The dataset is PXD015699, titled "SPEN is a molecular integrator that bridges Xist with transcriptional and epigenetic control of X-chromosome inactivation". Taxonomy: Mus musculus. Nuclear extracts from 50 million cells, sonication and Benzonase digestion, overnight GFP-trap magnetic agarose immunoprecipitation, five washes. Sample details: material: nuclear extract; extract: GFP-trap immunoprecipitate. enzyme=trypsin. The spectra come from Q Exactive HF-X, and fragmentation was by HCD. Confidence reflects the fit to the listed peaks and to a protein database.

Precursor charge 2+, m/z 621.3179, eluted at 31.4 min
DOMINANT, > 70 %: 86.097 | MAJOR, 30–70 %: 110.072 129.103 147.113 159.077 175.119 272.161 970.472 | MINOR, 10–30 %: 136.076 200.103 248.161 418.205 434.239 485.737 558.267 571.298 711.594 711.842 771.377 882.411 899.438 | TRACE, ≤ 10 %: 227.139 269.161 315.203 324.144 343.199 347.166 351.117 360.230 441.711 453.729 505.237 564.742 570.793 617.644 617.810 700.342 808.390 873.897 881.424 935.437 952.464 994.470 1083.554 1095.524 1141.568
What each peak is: {"147.113": "y1 +K", "248.161": "y2 +T", "434.239": "y3 +W", "571.298": "y4 +H", "700.342": "y5 +E", "771.377": "y6 +A", "899.438": "y7 +Q", "970.472": "y8 +A", "485.737": "y8++", "1083.554": "y9 +L", "570.793": "y10++ +G", "159.077": "b2 +TG", "272.161": "b3 +L", "343.199": "b4 +A", "808.390": "b8", "994.470": "b9 +W", "1095.524": "b10 +T", "129.103": "y1-H2O", "881.424": "y7-H2O", "882.411": "y7-NH3", "441.711": "y7-NH3++", "952.464": "y8-H2O", "315.203": "a4", "200.103": "AQ internal", "324.144": "HW internal", "86.097": "Imm-L/I", "110.072": "Imm-H"}
Rank 1: TGLAQAEHWTK (confidence 99%)
Molecular formula: C55H84N16O17
Theoretical neutral mass: 1240.6200 Da
Precursor error: +1.0 ppm
Share of listed intensity explained: 73%
Backbone bonds with an ion: 10 of 10
Observed mass: 1240.621 Da